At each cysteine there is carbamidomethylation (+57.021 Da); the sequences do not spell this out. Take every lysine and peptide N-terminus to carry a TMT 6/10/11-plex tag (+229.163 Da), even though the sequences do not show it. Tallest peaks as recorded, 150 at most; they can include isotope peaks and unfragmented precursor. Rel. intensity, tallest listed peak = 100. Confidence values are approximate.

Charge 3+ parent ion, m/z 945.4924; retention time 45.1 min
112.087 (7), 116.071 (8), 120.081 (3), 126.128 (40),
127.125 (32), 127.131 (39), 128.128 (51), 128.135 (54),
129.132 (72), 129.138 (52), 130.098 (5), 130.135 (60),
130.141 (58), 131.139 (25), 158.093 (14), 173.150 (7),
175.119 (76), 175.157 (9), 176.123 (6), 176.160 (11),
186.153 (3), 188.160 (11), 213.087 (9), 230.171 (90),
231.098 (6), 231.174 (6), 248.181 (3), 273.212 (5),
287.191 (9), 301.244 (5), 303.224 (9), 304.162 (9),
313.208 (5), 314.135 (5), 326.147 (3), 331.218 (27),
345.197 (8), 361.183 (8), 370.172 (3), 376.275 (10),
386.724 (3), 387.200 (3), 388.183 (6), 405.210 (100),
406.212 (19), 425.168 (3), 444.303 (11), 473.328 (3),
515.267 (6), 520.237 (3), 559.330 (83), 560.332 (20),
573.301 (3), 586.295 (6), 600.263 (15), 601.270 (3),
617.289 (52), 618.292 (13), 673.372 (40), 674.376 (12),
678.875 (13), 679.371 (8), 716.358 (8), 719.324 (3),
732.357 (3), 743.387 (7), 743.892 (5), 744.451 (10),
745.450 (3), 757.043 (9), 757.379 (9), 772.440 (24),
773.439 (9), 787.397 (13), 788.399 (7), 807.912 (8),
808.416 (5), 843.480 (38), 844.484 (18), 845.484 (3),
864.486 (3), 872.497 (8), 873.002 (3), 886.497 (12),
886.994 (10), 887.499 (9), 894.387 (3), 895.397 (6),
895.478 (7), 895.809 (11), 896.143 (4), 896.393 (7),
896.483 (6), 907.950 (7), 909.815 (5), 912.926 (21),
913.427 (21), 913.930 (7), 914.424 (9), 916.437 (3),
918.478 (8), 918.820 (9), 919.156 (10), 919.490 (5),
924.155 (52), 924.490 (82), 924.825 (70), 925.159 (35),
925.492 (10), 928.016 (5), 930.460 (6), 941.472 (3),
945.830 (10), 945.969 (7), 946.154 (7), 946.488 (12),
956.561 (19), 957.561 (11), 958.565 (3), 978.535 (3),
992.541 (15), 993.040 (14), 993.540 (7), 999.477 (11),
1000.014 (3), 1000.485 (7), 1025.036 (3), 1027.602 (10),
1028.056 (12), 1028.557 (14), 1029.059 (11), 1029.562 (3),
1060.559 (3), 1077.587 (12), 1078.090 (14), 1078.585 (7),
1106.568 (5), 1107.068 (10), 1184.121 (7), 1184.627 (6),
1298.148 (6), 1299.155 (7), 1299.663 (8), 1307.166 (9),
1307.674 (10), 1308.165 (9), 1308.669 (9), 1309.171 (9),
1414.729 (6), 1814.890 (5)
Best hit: TLDNVAIAEEEKM[Oxidation]EAVPDTER
Conf.: near certain
Also possible: none in contention
Matched intensity: 71%
Species: Mus musculus
Fragment matches:
y1: 175.12
y2: 304.16
y3: 405.21
y4: 520.24
y5: 617.29
y6: 716.36
y7: 787.40
y8: 916.44
b1: 331.22
b2: 444.30
b3: 559.33
b4: 673.37
b5: 772.44
b6: 843.48
b7: 956.56
b8: 1027.60
b11: 1414.73
b12++: 886.50
y1-NH3: 158.09
y3-H2O: 387.20
y3-NH3: 388.18
y5-NH3: 600.26
y9-CH4SO: 999.48
y14-CH4SO: 1814.89
a1: 303.22
a5: 744.45
p-CH4SO+++: 924.16
internal-PD: 213.09
internal-TE: 231.10
internal-PDT: 314.14
imm(R-NH3): 112.09
intact tag: 230.17
tag reporter: 126.13
tag reporter: 127.13
tag reporter: 127.13
tag reporter: 128.13
tag reporter: 128.14
tag reporter: 129.13
tag reporter: 129.14
tag reporter: 130.14
tag reporter: 130.14
tag reporter: 131.14
y1 iso1: 176.12
intact tag iso1: 231.17
y3 iso1: 406.21
b3 iso1: 560.33
y5-NH3 iso1: 601.27
y5 iso1: 618.29
b4 iso1: 674.38
a5 iso1: 745.45
b5 iso1: 773.44
y7 iso1: 788.40
b6 iso1: 844.48
b6 iso2: 845.48
b12++ iso1: 886.99
b12++ iso2: 887.50
p-CH4SO+++ iso1: 924.49
p-CH4SO+++ iso2: 924.83
p-CH4SO+++ iso3: 925.16
b7 iso1: 957.56
b7 iso2: 958.57
y9-CH4SO iso1: 1000.49

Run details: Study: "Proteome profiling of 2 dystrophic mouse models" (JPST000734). Organism of origin: Mus musculus. Sample conditions: strain: C57BL/6 background; material: tibialis anterior muscle; health: mixed: healthy and Duchenne muscular dystrophy models; multiplexed genotypes: wild type, mdx, mdx52 (3 mice each); fraction: IEF fraction 18. Enzyme: trypsin. Instrument and fragmentation method: Q Exactive, HCD.